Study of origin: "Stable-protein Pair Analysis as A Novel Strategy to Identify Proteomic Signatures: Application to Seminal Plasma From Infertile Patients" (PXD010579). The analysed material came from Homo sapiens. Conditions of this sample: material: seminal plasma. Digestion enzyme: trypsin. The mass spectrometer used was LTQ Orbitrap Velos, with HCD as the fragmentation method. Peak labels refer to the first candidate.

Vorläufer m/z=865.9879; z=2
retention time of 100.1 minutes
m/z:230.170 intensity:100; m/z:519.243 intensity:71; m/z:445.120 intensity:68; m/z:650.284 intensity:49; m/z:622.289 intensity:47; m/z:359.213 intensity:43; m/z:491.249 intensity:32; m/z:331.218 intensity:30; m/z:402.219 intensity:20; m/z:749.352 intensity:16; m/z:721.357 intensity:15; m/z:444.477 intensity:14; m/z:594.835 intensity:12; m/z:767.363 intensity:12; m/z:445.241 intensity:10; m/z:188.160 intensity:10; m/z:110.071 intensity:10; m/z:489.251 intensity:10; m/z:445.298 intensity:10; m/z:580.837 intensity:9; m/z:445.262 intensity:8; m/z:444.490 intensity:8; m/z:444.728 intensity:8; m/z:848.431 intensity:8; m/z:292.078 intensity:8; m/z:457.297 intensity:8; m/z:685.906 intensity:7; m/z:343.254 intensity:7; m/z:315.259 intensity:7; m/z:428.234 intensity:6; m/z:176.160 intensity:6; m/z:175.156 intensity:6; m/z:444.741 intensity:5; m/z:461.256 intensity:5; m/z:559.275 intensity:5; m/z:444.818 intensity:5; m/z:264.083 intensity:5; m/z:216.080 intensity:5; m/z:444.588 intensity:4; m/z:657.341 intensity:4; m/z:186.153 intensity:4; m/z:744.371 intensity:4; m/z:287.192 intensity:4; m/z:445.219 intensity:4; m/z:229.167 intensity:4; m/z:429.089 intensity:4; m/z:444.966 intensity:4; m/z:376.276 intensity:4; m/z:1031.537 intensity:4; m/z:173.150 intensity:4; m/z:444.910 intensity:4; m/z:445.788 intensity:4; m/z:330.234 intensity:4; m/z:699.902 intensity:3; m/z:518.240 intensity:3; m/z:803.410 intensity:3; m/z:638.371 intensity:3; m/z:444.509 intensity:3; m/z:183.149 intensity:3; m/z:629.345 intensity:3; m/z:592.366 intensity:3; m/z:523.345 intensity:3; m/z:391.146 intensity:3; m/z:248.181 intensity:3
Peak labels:
mz,ion
287.192,b1 +(tmt)-G
402.219,b2 +D
489.251,b3 +S
657.341,b5 +PA
744.371,b6 +S
594.835,b8 2+ +SK(tmt)
699.902,b10 2+ +PI
461.256,a3
629.345,a5
230.170,tag ion
Plausible peptides: {"(tmt)-GDSPASSK(tmt)PISIN": 0.60}
Measured neutral mass: 1729.961 Da